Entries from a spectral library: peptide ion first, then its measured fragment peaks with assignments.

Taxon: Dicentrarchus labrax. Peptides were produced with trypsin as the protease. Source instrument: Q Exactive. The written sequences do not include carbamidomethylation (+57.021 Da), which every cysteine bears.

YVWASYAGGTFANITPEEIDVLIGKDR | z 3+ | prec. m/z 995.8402
	211.145 4
	215.103 5 (internal DV)
	215.140 6 (internal IT)
	227.103 5 (internal PE)
	228.135 5 (internal NI)
	230.130 7 (internal WA-CO)
	235.109 4 (internal YA)
	235.144 28 (a2)
	242.114 4
	251.103 5 (internal SY)
	258.124 12 (internal WA)
	258.145 4
	263.139 14 (b2)
	280.166 5
	286.155 5 (internal VW)
	298.177 6
	304.130 6 (internal ASY-H2O)
	311.135 9
	322.141 4 (internal ASY)
	327.146 6 (internal WAS-H2O)
	328.188 6 (internal IDV)
	340.186 4
	345.157 9 (internal WAS)
	356.145 8 (internal PEE)
	397.246 5
	404.198 5
	416.193 4
	424.219 6
	434.205 4 (internal TFAN)
	449.219 13 (b3)
	475.264 22 (y4)
	490.210 3
	492.229 4
	495.225 4
	520.256 14 (b4)
	531.221 4
	562.265 4
	579.256 4
	584.255 5 (internal PEEID)
	588.348 12 (y5)
	618.336 4
	661.329 4
	662.336 5
	692.379 12 (y12²⁺)
	701.431 16 (y6)
	711.850 5
	737.325 4
	742.904 7 (y13²⁺)
	752.344 4 (b6-H2O)
	762.378 5
	782.490 6 (y7-H2O)
	800.501 24 (y7)
	816.396 5
	822.368 4
	833.421 7
	841.394 4 (b7)
	893.407 6
	900.423 4
	901.423 8
	915.528 16 (y8)
	936.469 6
	936.958 4
	941.942 4
	950.460 7
	964.447 9
	1028.611 10 (y9)
	1050.014 4
	1073.062 6 (y20²⁺)
	1092.588 8
	1098.539 4
	1099.041 6
	1108.582 4 (y21²⁺)
	1109.082 8 (y21²⁺ 13C)
	1126.500 4
	1127.503 5
	1128.510 7
	1143.680 5
	1148.584 5
	1157.654 9 (y10)
	1190.615 4
	1205.619 5
	1233.633 7 (y23²⁺)
	1247.138 5
	1256.651 4
	1269.659 5
	1355.641 4
	1366.748 5
	1383.751 100 (y12)
	1440.774 5
	1466.685 6
	1467.658 9
	1468.676 9
	1484.797 53 (y13)
	1597.886 14 (y14)
	1622.786 4
	1623.790 6
	1711.926 10 (y15)
	1712.922 11 (y15 13C)
	1782.962 5 (y16)
	1783.958 7 (y16 13C)
Estimated confidence: very strong

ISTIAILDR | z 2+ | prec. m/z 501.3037
	70.066 15
	72.082 16
	74.061 8 (immonium T)
	84.045 7
	84.081 4
	86.097 100 (immonium L/I)
	87.056 1
	92.482 1
	101.071 6
	102.056 2
	104.053 7
	110.072 7
	112.087 2 (immonium R-NH3)
	115.087 1
	120.081 11
	129.066 3
	129.102 7
	130.065 2
	130.086 2
	136.076 5
	141.102 2
	143.118 2
	147.113 4
	155.082 1
	155.118 3
	157.134 5 (internal IA-CO)
	158.093 2 (y1-NH3)
	158.100 6
	159.092 5
	169.097 2
	169.134 5
	171.077 1 (internal ST-H2O)
	171.113 1
	173.129 9 (a2)
	175.119 19 (y1)
	175.126 1
	183.113 5 (b2-H2O)
	183.149 1
	185.129 4 (internal IA)
	185.165 2
	187.108 3
	187.144 12 (internal TI-CO)
	189.088 1 (internal ST)
	197.129 4 (internal TI-H2O)
	198.087 1
	200.103 1
	201.123 7 (b2)
	203.121 15
	215.139 4 (internal TI)
	223.155 1
	231.116 2
	238.155 2
	240.135 1
	258.160 1
	266.150 5
	268.166 3 (internal TIA-H2O)
	272.172 2
	273.119 2 (y2-NH3)
	284.160 13 (b3-H2O)
	286.176 2 (internal TIA)
	290.146 2 (y2)
	302.171 3 (b3)
	337.186 2
	351.240 1
	355.197 1
	365.185 2
	370.178 2
	373.207 1 (internal STIA)
	386.204 2 (y3-NH3)
	403.230 6 (y3)
	421.726 4
	461.231 2
	478.750 6
	516.314 11 (y4)
	587.351 30 (y5)
	641.305 3
	672.404 1
	700.435 7 (y6)
	717.435 1
	770.347 3
	801.483 5 (y7)
	888.516 4 (y8)
Estimated confidence: very strong